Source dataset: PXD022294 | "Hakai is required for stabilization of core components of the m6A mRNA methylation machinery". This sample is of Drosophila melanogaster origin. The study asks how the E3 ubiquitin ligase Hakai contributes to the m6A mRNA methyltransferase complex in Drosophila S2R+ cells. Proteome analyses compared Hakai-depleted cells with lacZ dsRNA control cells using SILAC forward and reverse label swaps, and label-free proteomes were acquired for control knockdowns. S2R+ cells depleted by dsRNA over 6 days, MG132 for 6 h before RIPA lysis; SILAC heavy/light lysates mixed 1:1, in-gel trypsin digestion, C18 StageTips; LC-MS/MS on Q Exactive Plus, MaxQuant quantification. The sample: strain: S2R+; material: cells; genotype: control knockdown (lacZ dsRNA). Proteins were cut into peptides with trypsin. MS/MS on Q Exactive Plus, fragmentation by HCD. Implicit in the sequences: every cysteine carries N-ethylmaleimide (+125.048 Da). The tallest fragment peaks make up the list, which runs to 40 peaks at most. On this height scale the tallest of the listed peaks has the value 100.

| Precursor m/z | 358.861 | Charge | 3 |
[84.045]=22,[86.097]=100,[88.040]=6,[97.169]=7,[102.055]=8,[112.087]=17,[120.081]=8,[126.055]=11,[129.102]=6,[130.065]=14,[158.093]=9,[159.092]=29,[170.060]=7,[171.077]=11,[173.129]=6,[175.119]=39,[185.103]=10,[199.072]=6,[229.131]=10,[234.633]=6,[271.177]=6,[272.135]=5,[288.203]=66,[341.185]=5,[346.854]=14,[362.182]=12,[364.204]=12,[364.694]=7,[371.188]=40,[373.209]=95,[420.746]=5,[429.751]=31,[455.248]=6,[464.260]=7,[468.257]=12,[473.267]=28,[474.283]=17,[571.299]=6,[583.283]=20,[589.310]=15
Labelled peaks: 175.119: y1 +R, 288.203: y2 +L, 474.283: y3 +W, 589.310: y4 +D, 373.209: y5^2 +R, 429.751: y6^2 +L, 473.267: y7^2 +S, 158.093: y1-17, 271.177: y2-17, 229.131: y3-17^2, 571.299: y4-18, 364.204: y5-18^2, 364.694: y5-17^2, 420.746: y6-18^2, 464.260: y7-18^2, 199.072: b2-18, 468.257: b4-18, 234.633: b4-18^2, 583.283: b5-18, 102.055: a1, 272.135: int(RD), 84.045: imm(E-18), 86.097: imm(L/I), 88.040: imm(D), 112.087: imm(R-17), 159.092: imm(W)
Leading candidate: ESLRDWLR
Chance of being right: 99%
Modifications: none; Intensity explained: 79%; Cleavages seen: 7 of 7; Protein: Eukaryotic translation initiation factor 2-alpha kinase (PEK, Q9NIV1); Position in protein: 939-946; Observed mass: 1073.561 Da; Stretches of unproven order: none